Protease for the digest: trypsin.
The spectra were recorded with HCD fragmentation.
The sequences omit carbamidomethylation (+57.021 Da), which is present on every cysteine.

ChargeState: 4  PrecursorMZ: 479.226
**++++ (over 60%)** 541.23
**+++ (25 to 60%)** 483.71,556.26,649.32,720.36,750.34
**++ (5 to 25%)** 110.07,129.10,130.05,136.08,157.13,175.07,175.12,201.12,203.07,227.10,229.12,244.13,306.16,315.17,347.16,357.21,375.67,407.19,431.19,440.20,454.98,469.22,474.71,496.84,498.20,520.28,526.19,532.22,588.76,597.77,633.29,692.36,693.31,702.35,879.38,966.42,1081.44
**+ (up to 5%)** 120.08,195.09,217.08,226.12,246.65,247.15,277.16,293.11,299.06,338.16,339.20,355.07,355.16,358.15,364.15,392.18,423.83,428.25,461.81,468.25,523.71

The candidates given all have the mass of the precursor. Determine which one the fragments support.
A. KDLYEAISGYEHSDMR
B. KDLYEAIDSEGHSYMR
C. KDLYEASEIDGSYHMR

(B)

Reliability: 99%
Ions assigned:
110.07	imm(H)
136.08	imm(Y)
175.07	int DS-CO
175.12	y1+
195.09	int GH
201.12	int DL-CO
203.07	int DS
217.08	int SE
226.12	b2-H2O+
227.10	b2-NH3+
229.12	int DL
244.13	b2+
277.16	int LY
293.11	int YE
306.16	y2+
338.16	y5-H2O++
339.20	b3-H2O+
347.16	y5++
357.21	b3+
364.15	int YEA
375.67	y6++
392.18	int DLY
431.19	y7-H2O++
440.20	y7++
469.22	y3+
474.71	y8-H2O++
483.71	y8++
520.28	b4+
532.22	y9-H2O++
541.23	y9++
556.26	y4+
588.76	y10-H2O++
597.77	y10++
633.29	y11++
649.32	b5+
692.36	a6+
693.31	y5+
702.35	b6-H2O+
720.36	b6+
750.34	y6+
879.38	y7+
966.42	y8+
1081.44	y9+